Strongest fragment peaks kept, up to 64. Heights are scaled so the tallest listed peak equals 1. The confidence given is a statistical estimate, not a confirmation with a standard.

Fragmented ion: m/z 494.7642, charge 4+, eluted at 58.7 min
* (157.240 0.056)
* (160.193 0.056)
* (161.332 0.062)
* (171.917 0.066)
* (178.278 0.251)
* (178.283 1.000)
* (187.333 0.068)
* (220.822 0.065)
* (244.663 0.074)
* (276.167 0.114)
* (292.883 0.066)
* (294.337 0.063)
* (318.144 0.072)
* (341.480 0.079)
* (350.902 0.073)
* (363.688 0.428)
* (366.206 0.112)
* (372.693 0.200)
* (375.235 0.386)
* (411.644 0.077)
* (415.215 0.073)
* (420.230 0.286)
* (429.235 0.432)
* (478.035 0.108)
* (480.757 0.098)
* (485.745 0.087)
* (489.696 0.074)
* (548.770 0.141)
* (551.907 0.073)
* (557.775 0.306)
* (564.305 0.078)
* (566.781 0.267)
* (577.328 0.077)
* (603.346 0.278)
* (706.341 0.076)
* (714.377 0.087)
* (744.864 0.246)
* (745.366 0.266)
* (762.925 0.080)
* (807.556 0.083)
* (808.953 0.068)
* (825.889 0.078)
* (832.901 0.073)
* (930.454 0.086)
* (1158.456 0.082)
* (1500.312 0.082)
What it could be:
1) LHLGHAWDTTLQDIVTR [strong, 90%]
Mods: none; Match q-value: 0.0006; Taxon: Bacillus subtilis; Stretches of unproven order: L1-D8, T16-R17
Peaks accounted for:
* (157.240 0.056) (unassigned)
* (160.193 0.056) (unassigned)
* (161.332 0.062) (unassigned)
* (171.917 0.066) (unassigned)
* (178.278 0.251) (unassigned)
* (178.283 1.000) (unassigned)
* (187.333 0.068) (unassigned)
* (220.822 0.065) (unassigned)
* (244.663 0.074) (y4(2+))
* (276.167 0.114) (y2)
* (292.883 0.066) (unassigned)
* (294.337 0.063) (unassigned)
* (318.144 0.072) (unassigned)
* (341.480 0.079) (unassigned)
* (350.902 0.073) (unassigned)
* (363.688 0.428) (unassigned)
* (366.206 0.112) (y6(2+))
* (372.693 0.200) (unassigned)
* (375.235 0.386) (y3)
* (411.644 0.077) (unassigned)
* (415.215 0.073) (unassigned)
* (420.230 0.286) (unassigned)
* (429.235 0.432) (DIVT internal)
* (478.035 0.108) (unassigned)
* (480.757 0.098) (unassigned)
* (485.745 0.087) (unassigned)
* (489.696 0.074) (unassigned)
* (548.770 0.141) (unassigned)
* (551.907 0.073) (unassigned)
* (557.775 0.306) (b10-H2O(2+))
* (564.305 0.078) (unassigned)
* (566.781 0.267) (b10(2+))
* (577.328 0.077) (unassigned)
* (603.346 0.278) (y5)
* (706.341 0.076) (unassigned)
* (714.377 0.087) (y6-NH3)
* (744.864 0.246) (b13(2+))
* (745.366 0.266) (b13(2+) M+1)
* (762.925 0.080) (unassigned)
* (807.556 0.083) (unassigned)
* (808.953 0.068) (unassigned)
* (825.889 0.078) (unassigned)
* (832.901 0.073) (unassigned)
* (930.454 0.086) (b8)
* (1158.456 0.082) (unassigned)
* (1500.312 0.082) (unassigned)

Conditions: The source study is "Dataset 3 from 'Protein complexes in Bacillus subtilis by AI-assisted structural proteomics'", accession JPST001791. Sample source (organism): Bacillus subtilis subsp. subtilis str. 168. Cells crosslinked in suspension with DSSO, lysed; soluble proteome fractionated by protein SEC into pools; tryptic digestion; crosslinked peptides enriched by SCX and separated by peptide SEC; Orbitrap Fusion Lumos or Q Exactive HF LC-MS/MS. Experimental condition: strain: 168; material: cells, soluble proteome; treatment: in-cell crosslinking with DSSO; extract: crosslinked peptides enriched by cation exchange and size exclusion chromatography. The digesting enzyme was trypsin. The experiment used Orbitrap Fusion Lumos as its mass spectrometer.